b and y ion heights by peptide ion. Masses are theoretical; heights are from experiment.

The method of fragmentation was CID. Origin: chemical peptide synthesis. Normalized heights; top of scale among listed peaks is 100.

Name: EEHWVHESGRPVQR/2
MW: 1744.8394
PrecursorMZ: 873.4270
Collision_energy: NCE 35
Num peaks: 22
396.1514 8 b3
499.2987 20 y4
533.2811 1 y9++
582.2307 9 b4
582.8152 5 y10++
655.3998 1 y5
675.8549 8 y11++
681.2991 13 b5
712.4213 3 y6
744.3843 100 y12++
786.3711 4 b13++
799.4533 21 y7
808.9056 50 y13++
818.3580 6 b6
928.4959 2 y8
947.4006 14 b7
1034.4326 2 b8
1065.5548 7 y9
1164.6232 3 y10
1247.5552 11 b10
1443.6764 1 b12
1571.7350 9 b13

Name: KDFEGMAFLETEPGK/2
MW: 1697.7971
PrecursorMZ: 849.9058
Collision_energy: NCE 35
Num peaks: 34
244.1292 2 b2
301.1870 54 y3
390.1733 2 b7++
391.1976 6 b3
430.2296 7 y4
460.7398 2 y8++
520.2402 11 b4
531.2773 20 y5
577.2617 4 b5
584.7708 4 b10++
635.2946 4 b11++
654.8107 4 y12++
660.3199 28 y6
699.8159 6 b12++
708.3021 24 b6
728.3448 4 y13++
748.3423 4 b13++
773.4039 33 y7
776.8530 13 b14++
779.3392 28 b7
785.8583 41 y14++
920.4724 43 y8
926.4077 24 b8
991.5095 44 y9
1039.4917 22 b9
1122.5499 15 y10
1168.5343 28 b10
1179.5714 67 y11
1269.5820 13 b11
1308.6140 19 y12
1398.6246 100 b12
1455.6825 24 y13
1552.6989 7 b14
1570.7094 35 y14

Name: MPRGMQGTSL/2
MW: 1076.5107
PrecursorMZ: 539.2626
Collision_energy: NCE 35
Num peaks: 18
219.1339 48 y2
229.1005 2 b2
320.1816 6 y3
351.1647 1 b6++
377.2031 6 y4
385.2016 16 b3
425.2160 2 y8++
430.1993 14 b8++
442.2231 10 b4
473.7424 90 y9++
505.2617 14 y5
573.2636 22 b5
693.3236 7 y7
701.3221 47 b6
758.3436 18 b7
849.4247 9 y8
859.3913 100 b8
946.4233 25 b9

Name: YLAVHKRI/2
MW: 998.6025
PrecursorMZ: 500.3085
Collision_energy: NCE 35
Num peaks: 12
277.1547 50 b2
288.2030 25 y2
348.1918 38 b3
362.2348 100 y6++
416.2980 25 y3
418.7769 38 y7++
434.7612 62 b7++
447.2602 12 b4
553.3569 75 y4
652.4253 25 y5
712.4141 12 b6
723.4624 75 y6

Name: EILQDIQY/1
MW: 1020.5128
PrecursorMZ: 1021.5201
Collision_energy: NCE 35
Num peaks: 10
310.1397 2 y2
356.2180 4 b3
423.2238 2 y3
484.2766 8 b4
538.2507 4 y4
599.3035 36 b5
666.3093 25 y5
712.3876 99 b6
779.3934 28 y6
840.4462 100 b7

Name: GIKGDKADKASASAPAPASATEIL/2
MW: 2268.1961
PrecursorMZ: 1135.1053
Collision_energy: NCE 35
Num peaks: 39
471.2562 5 b5
599.3511 2 b6
615.3279 3 b13++
670.3882 10 b7
734.8914 2 b16++
783.4177 4 b17++
785.4152 18 b8
801.4352 22 y8
818.9363 4 b18++
862.4523 4 b19++
872.4724 2 y9
897.9709 13 b20++
899.9809 4 y19++
913.5101 7 b9
948.4947 7 b21++
969.5251 42 y10
984.5472 12 b10
986.0051 9 y21++
1013.0160 44 b22++
1040.5623 13 y11
1050.0526 5 y22++
1069.5580 100 b23++
1071.5793 12 b11
1106.5946 2 y23++
1142.6165 8 b12
1198.6313 3 y13
1229.6484 15 b13
1285.6635 5 y14
1300.6855 59 b14
1356.7006 3 y15
1397.7383 2 b15
1468.7754 40 b16
1484.7955 17 y16
1565.8282 1 b17
1599.8224 4 y17
1636.8654 6 b18
1670.8595 3 y18
1798.9545 6 y19
1971.0029 2 y21

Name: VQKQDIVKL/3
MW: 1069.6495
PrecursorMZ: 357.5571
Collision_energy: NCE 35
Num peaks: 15
132.1019 3 y1
228.1343 31 b2
236.6783 3 y4++
242.6475 3 b4++
260.1969 10 y2
300.1610 26 b5++
422.2686 100 y7++
470.2847 5 b8++
472.3493 15 y4
484.2878 2 b4
486.2979 92 y8++
587.3763 5 y5
599.3148 6 b5
712.3988 3 b6
715.4349 2 y6

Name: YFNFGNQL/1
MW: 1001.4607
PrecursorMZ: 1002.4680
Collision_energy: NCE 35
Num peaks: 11
311.1390 3 b2
374.2034 5 y3
425.1819 15 b3
431.2249 5 y4
572.2504 18 b4
578.2933 51 y5
629.2719 14 b5
692.3362 66 y6
743.3148 35 b6
839.4046 6 y7
871.3734 100 b7

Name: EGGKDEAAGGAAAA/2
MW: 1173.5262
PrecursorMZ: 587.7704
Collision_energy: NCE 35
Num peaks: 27
232.1292 3 y3
244.0928 2 b3
303.1663 3 y4
344.1508 1 b7++
372.1878 3 b4
379.6694 2 b8++
408.1801 2 b9++
417.2092 2 y6
436.6909 3 b10++
466.2276 3 y11++
472.2094 27 b11++
487.2147 5 b5
488.2463 6 y7
494.7383 3 y12++
507.7280 79 b12++
523.2491 12 y13++
543.2465 100 b13++
559.2834 10 y8
616.2573 4 b6
687.2944 10 b7
688.3260 5 y9
758.3315 4 b8
815.3530 3 b9
872.3745 8 b10
931.4479 2 y11
943.4116 12 b11
1014.4487 13 b12

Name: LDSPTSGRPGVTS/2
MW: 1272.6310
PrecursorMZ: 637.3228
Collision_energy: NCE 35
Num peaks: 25
207.0975 6 y2
229.1183 5 b2
316.1503 7 b3
337.1850 2 y7++
413.2031 2 b4
431.2249 2 y9++
460.2402 47 y5
479.7513 69 y10++
514.2507 67 b5
523.2673 100 y11++
534.2776 17 b11++
580.7808 4 y12++
584.8015 54 b12++
601.2828 10 b6
616.3413 9 y6
658.3043 2 b7
673.3628 28 y7
760.3948 20 y8
814.4053 46 b8
861.4424 12 y9
911.4581 1 b9
958.4952 26 y10
1045.5272 11 y11
1067.5480 21 b11
1160.5542 2 y12

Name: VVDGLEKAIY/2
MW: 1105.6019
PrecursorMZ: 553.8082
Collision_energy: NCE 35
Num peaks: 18
182.0812 31 y1
199.1441 7 b2
295.1652 8 y2
314.1711 3 b3
371.1925 1 b4
406.7292 7 b8++
454.7398 3 y8++
463.2713 14 b9++
484.2766 7 b5
494.2973 4 y4
613.3192 3 b6
623.3399 13 y5
736.4240 2 y6
741.4141 3 b7
793.4454 6 y7
812.4512 35 b8
908.4724 31 y8
925.5353 100 b9